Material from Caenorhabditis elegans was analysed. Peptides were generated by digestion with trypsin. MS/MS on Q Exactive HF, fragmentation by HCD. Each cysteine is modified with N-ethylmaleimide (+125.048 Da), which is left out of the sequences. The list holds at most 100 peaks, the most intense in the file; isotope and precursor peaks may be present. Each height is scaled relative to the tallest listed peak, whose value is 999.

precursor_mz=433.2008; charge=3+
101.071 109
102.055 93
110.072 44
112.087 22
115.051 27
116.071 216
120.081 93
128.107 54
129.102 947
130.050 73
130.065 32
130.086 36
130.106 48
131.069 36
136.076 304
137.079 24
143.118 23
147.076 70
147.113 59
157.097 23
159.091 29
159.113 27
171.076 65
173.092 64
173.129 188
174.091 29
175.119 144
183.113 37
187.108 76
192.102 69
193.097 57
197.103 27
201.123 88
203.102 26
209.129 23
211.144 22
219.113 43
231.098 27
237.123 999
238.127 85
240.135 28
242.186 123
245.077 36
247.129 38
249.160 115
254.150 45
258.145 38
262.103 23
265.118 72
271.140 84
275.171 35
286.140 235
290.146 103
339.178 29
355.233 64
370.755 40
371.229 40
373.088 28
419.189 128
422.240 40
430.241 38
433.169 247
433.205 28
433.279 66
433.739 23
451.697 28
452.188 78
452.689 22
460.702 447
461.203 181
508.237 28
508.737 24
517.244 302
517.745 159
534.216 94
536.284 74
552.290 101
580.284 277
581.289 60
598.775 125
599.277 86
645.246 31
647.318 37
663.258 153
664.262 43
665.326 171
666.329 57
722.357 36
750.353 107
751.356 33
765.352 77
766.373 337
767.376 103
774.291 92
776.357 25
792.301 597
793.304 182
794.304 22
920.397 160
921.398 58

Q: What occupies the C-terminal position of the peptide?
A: Arginine, symbol R.

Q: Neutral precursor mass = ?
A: From (m/z − 1.00728) × 3 we get 1296.581 Da.

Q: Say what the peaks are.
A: y1 +R (175.119), y2 +D (290.146), y3 +E (419.189), y4 +D (534.216), y5 +E (663.258), y6 +E (792.301), y7 +K (920.397), y7 2+ (460.702), y8 2+ +L (517.244), y9 2+ +Y (598.775), b2 +TY (265.118), y5-H2O (645.246), y6-H2O (774.291), y7-H2O 2+ (451.697), y7-NH3 2+ (452.188), y8-H2O 2+ (508.237), a2 (237.123), precursor 3+ (433.205), int(KE-H2O) (240.135), int(LK) (242.186), int(ED) (245.077), int(KE) (258.145), int(LKE) (371.229), imm(E) (102.055), imm(R-NH3) (112.087), imm(Y) (136.076), imm(Y) M+1 (137.079), a2 M+1 (238.127), y7-NH3 2+ M+1 (452.689), y7 2+ M+1 (461.203), y8-H2O 2+ M+1 (508.737), y8 2+ M+1 (517.745), y9 2+ M+1 (599.277), y5 M+1 (664.262), y6 M+1 (793.304), y6 M+2 (794.304), y7 M+1 (921.398)

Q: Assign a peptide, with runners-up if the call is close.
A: TYLKEEDEDR (0.99)

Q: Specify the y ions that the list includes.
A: y1, y2, y3, y4, y5, y6, y7, y8 and y9.

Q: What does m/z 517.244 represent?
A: Peak m/z 517.244 -> y8 2+: the last 8 residues (LKEEDEDR), charge 2+.

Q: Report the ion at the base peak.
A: The m/z 237.123 peak is a2, meaning the first 2 residues (TY), charge 1+, minus CO.